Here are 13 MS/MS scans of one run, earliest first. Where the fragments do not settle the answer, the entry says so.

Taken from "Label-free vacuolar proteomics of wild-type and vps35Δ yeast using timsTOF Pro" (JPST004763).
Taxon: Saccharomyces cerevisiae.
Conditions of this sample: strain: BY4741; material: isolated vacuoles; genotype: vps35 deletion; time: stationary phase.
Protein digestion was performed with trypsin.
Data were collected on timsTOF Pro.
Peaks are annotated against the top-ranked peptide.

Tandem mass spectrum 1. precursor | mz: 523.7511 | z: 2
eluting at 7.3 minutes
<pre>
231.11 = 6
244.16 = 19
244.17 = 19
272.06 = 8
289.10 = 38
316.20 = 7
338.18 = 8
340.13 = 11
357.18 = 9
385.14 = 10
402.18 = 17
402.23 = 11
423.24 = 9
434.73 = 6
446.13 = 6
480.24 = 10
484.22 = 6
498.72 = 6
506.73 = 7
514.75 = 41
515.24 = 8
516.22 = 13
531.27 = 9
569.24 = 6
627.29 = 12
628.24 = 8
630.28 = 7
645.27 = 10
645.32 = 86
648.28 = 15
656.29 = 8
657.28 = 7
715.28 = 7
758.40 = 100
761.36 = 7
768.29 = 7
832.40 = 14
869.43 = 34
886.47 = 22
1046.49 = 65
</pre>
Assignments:
ion	m/z
y2	244.16
y4	402.23
y6	645.32
y7	758.40
y8	886.47
b2	289.10
b3	402.18
b4	516.22
b5	645.27
y8-NH3	869.43
y8-H2O^2	434.73
b5-NH3	628.24
b6-NH3	715.28
precursor-H2O^2	514.75
precursor-NH3^2	515.24
precursor	1046.49
int INE	357.18
Best hit: C[Carbamidomethyl]QINESAPK, 99%
Calculated mass: 1045.4862 Da | Bonds covered: 6 of 8 | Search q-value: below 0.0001

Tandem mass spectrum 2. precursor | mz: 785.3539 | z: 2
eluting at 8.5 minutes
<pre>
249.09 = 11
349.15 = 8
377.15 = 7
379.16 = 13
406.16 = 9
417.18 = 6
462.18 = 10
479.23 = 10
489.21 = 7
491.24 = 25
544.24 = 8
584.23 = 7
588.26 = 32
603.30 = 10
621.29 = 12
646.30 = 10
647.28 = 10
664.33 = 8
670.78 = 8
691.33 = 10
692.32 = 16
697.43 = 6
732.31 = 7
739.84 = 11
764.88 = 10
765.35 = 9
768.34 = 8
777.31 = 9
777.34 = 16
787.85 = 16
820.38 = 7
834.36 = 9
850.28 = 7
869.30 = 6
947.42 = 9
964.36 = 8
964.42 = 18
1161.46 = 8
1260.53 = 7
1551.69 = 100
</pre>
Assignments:
ion	m/z
y4	491.24
y6	691.33
y7	820.38
y9	964.42
b4-H2O	489.21
Best hit: QTYNVGSEAETNEK, 90%
Calculated mass: 1568.6954 Da | Bonds covered: 4 of 13 | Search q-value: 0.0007

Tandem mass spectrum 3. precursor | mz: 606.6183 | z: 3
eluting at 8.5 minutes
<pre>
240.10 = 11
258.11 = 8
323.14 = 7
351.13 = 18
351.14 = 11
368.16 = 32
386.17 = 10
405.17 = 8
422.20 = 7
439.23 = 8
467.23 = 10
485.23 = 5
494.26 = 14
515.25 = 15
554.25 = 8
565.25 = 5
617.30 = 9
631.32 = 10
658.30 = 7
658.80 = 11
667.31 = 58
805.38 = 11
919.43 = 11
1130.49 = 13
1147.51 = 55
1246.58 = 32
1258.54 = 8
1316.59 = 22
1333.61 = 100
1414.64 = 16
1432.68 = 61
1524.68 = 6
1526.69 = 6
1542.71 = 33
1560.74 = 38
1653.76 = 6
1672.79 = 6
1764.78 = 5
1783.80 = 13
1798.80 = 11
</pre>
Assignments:
ion	m/z
y4	494.26
y5	631.32
y7	805.38
y8	919.43
y10	1147.51
y11	1246.58
y12	1333.61
y12^2	667.31
y13	1432.68
y14	1560.74
b2	258.11
b3	386.17
b4	485.23
y10-NH3	1130.49
y10-H2O^2	565.25
y12-NH3	1316.59
y12-H2O^2	658.30
y12-NH3^2	658.80
y14-H2O	1542.71
b2-H2O	240.10
b3-H2O	368.16
b4-H2O	467.23
b5-H2O	554.25
Best hit: EQQVSVNNNSSHFEAK, 99%
Calculated mass: 1816.8340 Da | Bonds covered: 9 of 15 | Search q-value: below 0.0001

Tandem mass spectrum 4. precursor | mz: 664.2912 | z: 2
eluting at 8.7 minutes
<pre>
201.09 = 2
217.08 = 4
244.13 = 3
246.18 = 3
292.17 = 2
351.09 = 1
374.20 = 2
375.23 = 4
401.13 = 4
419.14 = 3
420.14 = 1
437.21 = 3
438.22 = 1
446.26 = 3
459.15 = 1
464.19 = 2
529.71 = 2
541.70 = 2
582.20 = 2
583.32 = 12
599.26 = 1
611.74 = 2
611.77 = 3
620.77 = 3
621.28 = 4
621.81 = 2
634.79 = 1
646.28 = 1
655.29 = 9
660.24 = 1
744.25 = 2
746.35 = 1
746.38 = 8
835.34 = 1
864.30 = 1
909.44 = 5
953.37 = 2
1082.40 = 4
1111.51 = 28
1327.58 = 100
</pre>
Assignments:
ion	m/z
y2	246.18
y3	375.23
y4	446.26
y5	583.32
y5^2	292.17
y6	746.38
y7	909.44
y9	1111.51
y10^2	620.77
b2	217.08
b4	419.14
b5	582.20
b8	953.37
b9	1082.40
b9^2	541.70
y10-H2O^2	611.77
b4-H2O	401.13
b7-H2O	864.30
precursor-H2O^2	655.29
precursor	1327.58
int AE	201.09
int HAEV	437.21
int YYH	464.19
Best hit: SESDYYHAEVK, 99%
Calculated mass: 1326.5728 Da | Bonds covered: 8 of 10 | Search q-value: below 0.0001

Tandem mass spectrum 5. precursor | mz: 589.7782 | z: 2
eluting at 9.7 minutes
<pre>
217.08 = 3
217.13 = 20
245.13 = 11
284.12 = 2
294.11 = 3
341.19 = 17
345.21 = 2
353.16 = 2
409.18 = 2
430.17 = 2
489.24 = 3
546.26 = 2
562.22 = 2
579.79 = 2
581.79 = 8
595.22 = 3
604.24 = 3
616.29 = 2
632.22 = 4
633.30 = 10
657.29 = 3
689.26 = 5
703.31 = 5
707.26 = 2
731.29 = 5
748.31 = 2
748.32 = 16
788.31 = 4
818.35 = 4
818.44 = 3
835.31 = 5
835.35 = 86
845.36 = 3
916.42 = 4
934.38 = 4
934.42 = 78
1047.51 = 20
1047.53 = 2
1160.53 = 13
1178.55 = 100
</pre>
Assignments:
ion	m/z
y3	341.19
y5	633.30
y6	748.32
y7	835.35
y8	934.42
y9	1047.51
b2	245.13
b5	546.26
y6-NH3	731.29
y7-H2O^2	409.18
y8-H2O	916.42
b6-H2O	657.29
a2	217.13
precursor	1178.55
int EYH	430.17
Best hit: MLVSDEYHGK, 99%
Calculated mass: 1177.5438 Da | Bonds covered: 6 of 9 | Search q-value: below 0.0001

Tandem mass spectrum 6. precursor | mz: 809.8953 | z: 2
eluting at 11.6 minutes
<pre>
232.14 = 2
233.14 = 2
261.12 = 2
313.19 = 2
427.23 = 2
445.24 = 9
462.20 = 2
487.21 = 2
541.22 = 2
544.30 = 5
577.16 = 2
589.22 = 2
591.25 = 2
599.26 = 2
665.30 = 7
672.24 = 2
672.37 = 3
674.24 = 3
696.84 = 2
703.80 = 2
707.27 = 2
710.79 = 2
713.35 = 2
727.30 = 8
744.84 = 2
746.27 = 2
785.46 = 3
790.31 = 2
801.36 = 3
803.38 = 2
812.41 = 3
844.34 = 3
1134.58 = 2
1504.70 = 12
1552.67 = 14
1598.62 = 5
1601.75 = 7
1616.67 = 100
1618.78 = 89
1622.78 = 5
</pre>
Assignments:
ion	m/z
y4	445.24
y5	544.30
y6	672.37
y7	785.46
b5	591.25
y4-H2O	427.23
y14-NH3^2	744.84
b7-NH3	746.27
precursor-NH3^2	801.36
precursor	1618.78
Best hit: LDM[Oxidation]TNDGAIQVPNSK, 90%
Calculated mass: 1617.7668 Da | Bonds covered: 5 of 14 | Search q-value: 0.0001

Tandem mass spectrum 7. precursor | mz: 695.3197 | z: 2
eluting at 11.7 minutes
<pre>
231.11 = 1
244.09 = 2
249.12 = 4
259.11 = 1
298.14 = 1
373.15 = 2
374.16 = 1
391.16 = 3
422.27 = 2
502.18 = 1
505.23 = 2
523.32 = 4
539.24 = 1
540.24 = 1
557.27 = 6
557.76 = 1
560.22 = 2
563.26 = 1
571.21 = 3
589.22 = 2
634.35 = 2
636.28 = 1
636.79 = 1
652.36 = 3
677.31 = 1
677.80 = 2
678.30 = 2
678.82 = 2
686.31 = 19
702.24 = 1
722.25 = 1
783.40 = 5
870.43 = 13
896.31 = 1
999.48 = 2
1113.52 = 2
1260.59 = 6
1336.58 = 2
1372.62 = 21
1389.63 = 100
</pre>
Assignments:
ion	m/z
y3	422.27
y4	523.32
y5	652.36
y6	783.40
y7	870.43
y8	999.48
y9	1113.52
y9^2	557.27
y10	1260.59
b3	391.16
y5-H2O	634.35
b2-H2O	259.11
b3-H2O	373.15
b5-H2O	589.22
a2	249.12
precursor-H2O^2	686.31
precursor	1389.63
Best hit: EFNESMETFKK, 99%
Calculated mass: 1388.6282 Da | Bonds covered: 8 of 10 | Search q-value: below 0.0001

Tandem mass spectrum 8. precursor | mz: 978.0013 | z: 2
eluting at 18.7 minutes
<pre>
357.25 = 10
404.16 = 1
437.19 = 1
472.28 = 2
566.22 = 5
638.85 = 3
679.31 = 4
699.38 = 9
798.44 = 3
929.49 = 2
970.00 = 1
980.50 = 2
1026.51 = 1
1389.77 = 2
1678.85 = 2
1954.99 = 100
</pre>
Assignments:
ion	m/z
y3	357.25
y4	472.28
y9	929.49
y12^2	638.85
y13	1389.77
y15	1678.85
b3	437.19
b4	566.22
b5	679.31
b8	1026.51
precursor	1954.99
Best hit: YLC[Carbamidomethyl]ELPIHGAITDDPIK, 90%
Calculated mass: 1953.9870 Da | Bonds covered: 7 of 16 | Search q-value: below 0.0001

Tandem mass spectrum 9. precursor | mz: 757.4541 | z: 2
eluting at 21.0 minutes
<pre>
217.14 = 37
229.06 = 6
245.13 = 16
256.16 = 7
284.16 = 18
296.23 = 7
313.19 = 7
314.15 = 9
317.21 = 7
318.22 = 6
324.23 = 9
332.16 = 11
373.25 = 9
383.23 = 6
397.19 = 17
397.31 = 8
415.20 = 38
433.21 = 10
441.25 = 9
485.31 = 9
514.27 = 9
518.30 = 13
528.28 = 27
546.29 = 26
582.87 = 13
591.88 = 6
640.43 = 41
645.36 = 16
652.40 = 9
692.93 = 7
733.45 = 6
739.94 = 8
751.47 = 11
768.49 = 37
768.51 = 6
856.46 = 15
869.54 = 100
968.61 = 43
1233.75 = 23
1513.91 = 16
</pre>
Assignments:
ion	m/z
y3	317.21
y6	640.43
y7	768.49
y8	869.54
y9	968.61
y11^2	591.88
b2	245.13
b3	332.16
b4	433.21
b5	546.29
b6	645.36
y7-NH3	751.47
y11-H2O^2	582.87
b3-H2O	314.15
b4-H2O	415.20
b5-H2O	528.28
b8-H2O	856.46
a2	217.14
a5	518.30
Best hit: MISTLVTQPLIVAK, 99%
Calculated mass: 1512.8949 Da | Bonds covered: 8 of 13 | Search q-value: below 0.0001

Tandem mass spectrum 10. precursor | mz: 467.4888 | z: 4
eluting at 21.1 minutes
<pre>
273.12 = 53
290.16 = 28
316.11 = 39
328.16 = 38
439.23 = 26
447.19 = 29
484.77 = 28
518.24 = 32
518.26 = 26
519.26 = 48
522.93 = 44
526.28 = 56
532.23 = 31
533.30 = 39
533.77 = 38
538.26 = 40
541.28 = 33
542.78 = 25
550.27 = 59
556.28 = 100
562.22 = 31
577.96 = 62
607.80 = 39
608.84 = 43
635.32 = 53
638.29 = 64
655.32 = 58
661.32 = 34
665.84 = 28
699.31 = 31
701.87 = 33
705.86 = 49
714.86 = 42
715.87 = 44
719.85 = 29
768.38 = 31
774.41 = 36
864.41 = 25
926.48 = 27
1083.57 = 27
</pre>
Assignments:
ion	m/z
y4	518.26
y5	655.32
y5^2	328.16
y8^2	484.77
y10^2	607.80
y12^2	714.86
y14^3	556.28
b4	439.23
b10^2	550.27
y2-NH3	273.12
y5-NH3	638.29
y9-NH3^2	533.77
y12-H2O^2	705.86
b10-H2O^2	541.28
int LMDS	447.19
Best hit: TVTHTLMDSLLHEVDR, 90%
Calculated mass: 1865.9305 Da | Bonds covered: 7 of 15 | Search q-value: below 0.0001

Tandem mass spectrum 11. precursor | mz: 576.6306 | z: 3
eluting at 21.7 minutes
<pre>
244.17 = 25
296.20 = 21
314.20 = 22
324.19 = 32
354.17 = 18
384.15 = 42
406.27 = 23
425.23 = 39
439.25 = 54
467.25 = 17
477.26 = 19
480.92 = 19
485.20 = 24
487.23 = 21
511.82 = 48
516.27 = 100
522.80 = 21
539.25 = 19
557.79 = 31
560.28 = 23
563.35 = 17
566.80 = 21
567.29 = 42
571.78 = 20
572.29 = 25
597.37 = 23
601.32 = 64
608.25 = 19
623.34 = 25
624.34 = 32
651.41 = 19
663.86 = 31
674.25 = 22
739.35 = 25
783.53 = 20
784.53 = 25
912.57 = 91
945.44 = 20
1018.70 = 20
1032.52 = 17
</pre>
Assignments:
ion	m/z
y4	560.28
y8^2	516.27
y9^2	566.80
y10^2	623.34
b3	384.15
y9-H2O^2	557.79
y11-H2O^2	663.86
Best hit: GYYVLTPNFLHEFK, 90%
Calculated mass: 1726.8719 Da | Bonds covered: 5 of 13 | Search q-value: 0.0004

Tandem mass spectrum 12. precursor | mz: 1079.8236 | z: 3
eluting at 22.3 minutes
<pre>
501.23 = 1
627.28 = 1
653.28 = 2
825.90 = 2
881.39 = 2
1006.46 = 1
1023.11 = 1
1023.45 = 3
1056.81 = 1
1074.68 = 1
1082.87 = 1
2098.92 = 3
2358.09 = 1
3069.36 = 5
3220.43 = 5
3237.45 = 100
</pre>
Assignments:
ion	m/z
y5	653.28
y7	881.39
y17	2098.92
b5	501.23
b16^2	825.90
b7-H2O	627.28
precursor	3237.45
Best hit: AVTNDGSSFLFNGKPDWVYEEEVFEDDK, 60%; or something else, 40%

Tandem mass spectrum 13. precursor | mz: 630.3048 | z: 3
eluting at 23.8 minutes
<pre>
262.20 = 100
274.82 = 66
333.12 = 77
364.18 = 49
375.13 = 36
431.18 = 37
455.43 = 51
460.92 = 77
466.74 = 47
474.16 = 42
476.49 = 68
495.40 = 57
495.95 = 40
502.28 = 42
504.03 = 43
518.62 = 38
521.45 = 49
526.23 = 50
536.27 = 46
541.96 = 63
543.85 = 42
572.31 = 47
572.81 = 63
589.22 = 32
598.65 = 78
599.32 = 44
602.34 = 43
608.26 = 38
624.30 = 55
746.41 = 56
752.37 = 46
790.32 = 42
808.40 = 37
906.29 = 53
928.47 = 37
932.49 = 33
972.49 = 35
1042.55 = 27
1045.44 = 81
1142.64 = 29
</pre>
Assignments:
ion	m/z
y4	502.28
y5	599.32
y6	746.41
y7	932.49
y7^2	466.74
y9	1142.64
y13^2	808.40
precursor-H2O^3	624.30
Best hit: DGTMNEVPLWFPHFAK, 90%
Calculated mass: 1887.8978 Da | Bonds covered: 6 of 15 | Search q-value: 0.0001